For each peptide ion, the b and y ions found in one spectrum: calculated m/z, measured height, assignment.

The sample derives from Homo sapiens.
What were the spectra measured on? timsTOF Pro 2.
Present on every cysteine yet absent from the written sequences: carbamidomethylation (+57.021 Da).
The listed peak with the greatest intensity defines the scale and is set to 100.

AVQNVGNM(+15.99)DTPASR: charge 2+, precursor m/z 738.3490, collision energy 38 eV
413.214	41.6 "b4"
430.241	50.7 "y4"
512.283	57.0 "b5"
531.289	60.5 "y5"
646.315	33.1 "y6"
793.351	36.6 "y7"
830.383	57.8 "b8"
907.394	54.2 "y8"
945.409	45.8 "b9"
964.415	95.8 "y9"
1046.457	34.5 "b10"
1063.484	62.0 "y10"
1177.527	100.0 "y11"
1214.547	37.3 "b12"
1305.585	40.8 "y12"

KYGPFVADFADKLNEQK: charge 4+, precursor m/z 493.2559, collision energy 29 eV
349.187	18.0 "b3"
380.222	41.6 "y6^2"
404.214	27.2 "y3"
437.735	41.2 "y7^2"
446.240	22.8 "b4"
473.254	100.0 "y8^2"
518.257	22.0 "y4"
546.788	51.6 "y9^2"
593.308	29.2 "b5"
604.301	29.6 "y10^2"
631.341	22.8 "y5"
639.820	48.8 "y11^2"
689.354	33.6 "y12^2"
692.377	16.0 "b6"
759.436	25.2 "y6"
874.463	29.6 "y7"
921.457	27.6 "y16^2"
945.500	15.6 "y8"
1092.568	24.8 "y9"

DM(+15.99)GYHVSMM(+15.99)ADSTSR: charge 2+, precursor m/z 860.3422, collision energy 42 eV
363.199	8.0 "y3"
450.231	8.8 "y4"
620.213	55.2 "b5"
636.295	56.8 "y6"
719.282	100.0 "b6"
783.330	42.4 "y7"
806.314	53.6 "b7"
937.354	32.0 "b8"
1001.403	39.2 "y9"
1100.471	34.4 "y10"
1237.530	21.6 "y11"
1270.454	33.6 "b11"
1457.615	35.2 "y13"
1545.565	33.6 "b14"

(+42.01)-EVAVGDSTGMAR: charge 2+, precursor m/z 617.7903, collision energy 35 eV
377.197	74.3 "y3"
622.298	20.8 "y6"
700.315	100.0 "b7"
737.325	49.5 "y7"
801.362	64.4 "b8"
1063.520	46.5 "y11"

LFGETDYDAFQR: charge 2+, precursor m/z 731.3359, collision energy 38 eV
261.160	73.8 "b2"
303.178	68.3 "y2"
318.181	46.0 "b3"
447.224	63.5 "b4"
450.246	35.7 "y3"
521.283	55.6 "y4"
548.271	38.9 "b5"
636.310	30.2 "y5"
663.298	15.1 "b6"
799.373	54.0 "y6"
826.362	97.6 "b7"
914.400	100.0 "y7"
941.389	30.2 "b8"
1015.448	54.8 "y8"
1144.491	58.0 "y9"
1159.494	51.6 "b10"
1201.512	76.2 "y10"
1348.580	59.5 "y11"

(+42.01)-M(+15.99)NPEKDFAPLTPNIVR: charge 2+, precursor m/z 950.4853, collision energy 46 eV
530.192	100.0 "b4"
598.367	69.0 "y5"
699.415	60.7 "y6"
773.313	64.3 "b6"
909.552	60.7 "y8"
920.382	77.4 "b7"
980.589	59.5 "y9"
991.419	67.9 "b8"
1127.657	65.5 "y10"
1201.556	92.9 "b10"
1242.684	69.0 "y11"
1302.604	28.6 "b11"
1370.779	79.8 "y12"